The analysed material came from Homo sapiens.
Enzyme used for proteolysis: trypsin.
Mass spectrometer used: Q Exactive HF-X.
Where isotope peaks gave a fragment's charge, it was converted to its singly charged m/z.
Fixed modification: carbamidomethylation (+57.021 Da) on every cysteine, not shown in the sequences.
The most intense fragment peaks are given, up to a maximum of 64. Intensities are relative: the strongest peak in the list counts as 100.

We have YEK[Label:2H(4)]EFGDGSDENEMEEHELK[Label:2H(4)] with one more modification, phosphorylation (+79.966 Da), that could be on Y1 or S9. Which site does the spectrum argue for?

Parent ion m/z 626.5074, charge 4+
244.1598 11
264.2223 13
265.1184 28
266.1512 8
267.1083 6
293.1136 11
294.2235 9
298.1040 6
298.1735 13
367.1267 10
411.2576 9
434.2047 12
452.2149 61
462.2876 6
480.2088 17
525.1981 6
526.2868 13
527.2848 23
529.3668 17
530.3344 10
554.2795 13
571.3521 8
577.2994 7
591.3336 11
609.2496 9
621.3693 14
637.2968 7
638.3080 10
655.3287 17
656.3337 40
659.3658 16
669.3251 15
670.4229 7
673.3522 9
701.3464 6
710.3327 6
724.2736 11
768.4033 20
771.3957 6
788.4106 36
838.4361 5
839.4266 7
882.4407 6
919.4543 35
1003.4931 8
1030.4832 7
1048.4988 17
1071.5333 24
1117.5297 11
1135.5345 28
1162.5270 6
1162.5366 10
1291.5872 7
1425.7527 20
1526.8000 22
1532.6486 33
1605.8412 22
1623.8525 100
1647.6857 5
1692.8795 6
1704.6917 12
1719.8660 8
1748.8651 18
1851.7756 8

The modification sits at S9, so the peptide is YEK[Label:2H(4)]EFGDGS[Phospho]DENEMEEHELK[Label:2H(4)]. The observation of b2 at 293.1136, b4 at 554.2795 and b5 at 701.3464 is consistent with S9 and inconsistent with Y1.

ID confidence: 0.99
Peak annotations: 264.2223 [y2], 265.1184 [a2], 293.1136 [b2], 525.1981 [y12³⁺], 554.2795 [b4], 637.2968 [y10-H2O²⁺], 659.3658 [y5], 673.3522 [a5], 701.3464 [b5], 771.3957 [y6-NH3], 788.4106 [y6], 919.4543 [y7], 1030.4832 [y8-H2O], 1048.4988 [y8], 1162.5366 [y9], 1291.5872 [y10], 1532.6486 [y13-H3PO4], 1647.6857 [y14-H3PO4], 1704.6917 [y15-H3PO4], 1851.7756 [y16-H3PO4]